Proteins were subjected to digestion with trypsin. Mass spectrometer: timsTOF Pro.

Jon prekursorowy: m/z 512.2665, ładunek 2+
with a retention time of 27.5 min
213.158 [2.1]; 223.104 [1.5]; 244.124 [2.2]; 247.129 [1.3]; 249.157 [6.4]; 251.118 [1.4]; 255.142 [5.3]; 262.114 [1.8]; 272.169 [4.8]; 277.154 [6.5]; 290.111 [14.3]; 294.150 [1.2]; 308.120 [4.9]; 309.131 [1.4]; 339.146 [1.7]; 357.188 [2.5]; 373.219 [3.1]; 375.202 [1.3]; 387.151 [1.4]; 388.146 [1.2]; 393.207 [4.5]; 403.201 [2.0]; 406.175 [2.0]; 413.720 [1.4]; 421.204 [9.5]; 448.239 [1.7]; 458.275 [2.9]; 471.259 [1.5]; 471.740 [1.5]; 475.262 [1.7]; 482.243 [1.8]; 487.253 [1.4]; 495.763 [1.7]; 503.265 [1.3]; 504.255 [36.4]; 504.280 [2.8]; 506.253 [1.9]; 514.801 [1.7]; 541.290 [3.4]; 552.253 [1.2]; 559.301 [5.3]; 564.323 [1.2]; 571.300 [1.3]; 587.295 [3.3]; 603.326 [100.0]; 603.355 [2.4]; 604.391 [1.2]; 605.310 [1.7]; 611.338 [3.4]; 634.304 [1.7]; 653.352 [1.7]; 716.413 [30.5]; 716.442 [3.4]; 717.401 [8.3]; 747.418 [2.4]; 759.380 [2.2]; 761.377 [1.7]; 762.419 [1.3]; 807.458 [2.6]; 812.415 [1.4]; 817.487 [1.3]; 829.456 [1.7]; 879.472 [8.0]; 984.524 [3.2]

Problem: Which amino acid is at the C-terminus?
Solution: Arginine, i.e. R.

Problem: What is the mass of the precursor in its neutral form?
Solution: Result 1022.518 Da; calc: (m/z − 1.00728) × 2.

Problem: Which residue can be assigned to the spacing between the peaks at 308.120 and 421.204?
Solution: Observed 113.084, residue mass 113.084, matched to leucine or isoleucine (L/I).

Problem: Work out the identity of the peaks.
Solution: 272.169 [y2] | 373.219 [y3] | 504.255 [y4] | 603.326 [y5] | 716.413 [y6] | 879.472 [y7] | 308.120 [b3] | 421.204 [b4] | 255.142 [y2-NH3] | 244.124 [y4-NH3++] | 290.111 [b3-H2O] | 403.201 [b4-H2O] | 503.265 [prec-H2O++] | 213.158 [int IV] | 249.157 [int YI-CO] | 277.154 [int YI]

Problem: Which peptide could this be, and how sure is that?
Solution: GSYIVMTPR (almost certain)

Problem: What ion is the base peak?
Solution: Assignment for m/z 603.326: y5, i.e. the last 5 residues (VMTPR), charge 1+.

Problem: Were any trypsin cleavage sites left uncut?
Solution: No site was missed.

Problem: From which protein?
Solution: Tol-Pal system protein TolB (tolB, Q9A3H4), residues 199 to 207.